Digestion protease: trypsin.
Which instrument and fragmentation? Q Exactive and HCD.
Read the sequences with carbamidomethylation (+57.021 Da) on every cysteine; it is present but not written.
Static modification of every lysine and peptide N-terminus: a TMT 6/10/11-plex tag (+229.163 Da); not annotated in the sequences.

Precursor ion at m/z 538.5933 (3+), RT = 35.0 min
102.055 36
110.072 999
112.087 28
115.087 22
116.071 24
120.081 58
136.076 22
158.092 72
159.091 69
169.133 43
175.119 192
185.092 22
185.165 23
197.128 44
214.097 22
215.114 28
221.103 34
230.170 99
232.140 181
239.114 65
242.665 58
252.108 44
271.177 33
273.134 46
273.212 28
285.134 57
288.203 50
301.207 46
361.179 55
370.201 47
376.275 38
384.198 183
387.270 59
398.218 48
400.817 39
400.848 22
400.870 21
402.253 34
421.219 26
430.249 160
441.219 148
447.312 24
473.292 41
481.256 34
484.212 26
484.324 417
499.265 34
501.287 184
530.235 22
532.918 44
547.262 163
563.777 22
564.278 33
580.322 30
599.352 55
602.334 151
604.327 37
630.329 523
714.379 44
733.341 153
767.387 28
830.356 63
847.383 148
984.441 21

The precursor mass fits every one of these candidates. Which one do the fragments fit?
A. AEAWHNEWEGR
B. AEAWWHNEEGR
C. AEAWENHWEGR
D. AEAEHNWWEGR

Selected: D, AEAEHNWWEGR. b and y ions with a match: 7 for A, 6 for B, 7 for C and 14 for D.

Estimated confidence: 0.99
Identified fragments: 102.055 (Imm-E), 110.072 (Imm-H), 112.087 (Imm-R-NH3), 158.092 (y1-NH3), 159.091 (Imm-W), 175.119 (y1), 215.114 (y2-NH3), 230.170 (intact tag), 232.140 (y2), 252.108 (HN internal), 273.212 (a1), 301.207 (b1), 361.179 (y3), 384.198 (b5++), 402.253 (a2), 430.249 (b2), 441.219 (b6++), 473.292 (a3), 484.212 (y7-NH3++), 501.287 (b3), 530.235 (y4-NH3), 532.918 (precursor-NH3+++), 547.262 (y4), 602.334 (a4), 630.329 (b4), 733.341 (y5), 767.387 (b5), 830.356 (y6-NH3), 847.383 (y6), 984.441 (y7)